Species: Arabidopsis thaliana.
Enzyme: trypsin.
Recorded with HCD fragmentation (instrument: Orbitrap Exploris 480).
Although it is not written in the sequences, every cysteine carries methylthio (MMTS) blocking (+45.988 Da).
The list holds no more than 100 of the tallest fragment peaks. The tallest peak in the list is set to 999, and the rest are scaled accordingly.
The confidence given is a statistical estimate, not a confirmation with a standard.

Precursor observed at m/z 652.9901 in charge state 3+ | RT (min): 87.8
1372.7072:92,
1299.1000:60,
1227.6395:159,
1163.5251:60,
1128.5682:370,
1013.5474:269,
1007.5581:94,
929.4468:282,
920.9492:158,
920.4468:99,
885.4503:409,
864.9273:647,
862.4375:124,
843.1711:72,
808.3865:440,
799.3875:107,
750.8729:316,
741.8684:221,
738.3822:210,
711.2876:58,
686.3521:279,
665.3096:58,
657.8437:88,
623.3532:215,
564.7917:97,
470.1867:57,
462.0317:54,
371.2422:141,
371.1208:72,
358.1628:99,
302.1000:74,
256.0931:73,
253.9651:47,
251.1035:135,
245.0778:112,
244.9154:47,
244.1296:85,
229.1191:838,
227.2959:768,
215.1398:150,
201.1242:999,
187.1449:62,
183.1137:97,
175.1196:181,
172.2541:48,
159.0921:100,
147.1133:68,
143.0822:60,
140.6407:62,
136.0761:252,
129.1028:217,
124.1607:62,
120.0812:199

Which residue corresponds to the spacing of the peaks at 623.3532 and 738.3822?
It works out to 115.0290, which fits aspartate (D) (residue mass 115.0269).

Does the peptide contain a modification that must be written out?
None to report.

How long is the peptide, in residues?
A total of 17 residues.

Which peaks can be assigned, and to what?
y1 +R at 175.1196; y5 at 623.3532; y6 +D at 738.3822; y7 +F at 885.4503; y8 +K at 1013.5474; y9 +D at 1128.5682; y9²⁺ at 564.7917; y10 +V at 1227.6395; y11²⁺ +S at 657.8437; y12²⁺ +G at 686.3521; y13²⁺ +E at 750.8729; y14²⁺ +D at 808.3865; y15²⁺ +L at 864.9273; y16²⁺ +E at 929.4468; b2 +VE at 229.1191; y13-H2O²⁺ at 741.8684; y14-H2O²⁺ at 799.3875; y16-H2O²⁺ at 920.4468; a2 at 201.1242; int DK at 244.1296; int DE at 245.0778; int DEG at 302.1000; int ELD at 358.1628; immonium F at 120.0812; y16-H2O²⁺ M+1 at 920.9492

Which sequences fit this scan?
VELDEGSVDKFDTSFLR (prob. 99%)

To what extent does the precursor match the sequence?
The mass error is +0.4 ppm, as the calculated m/z is 652.9898.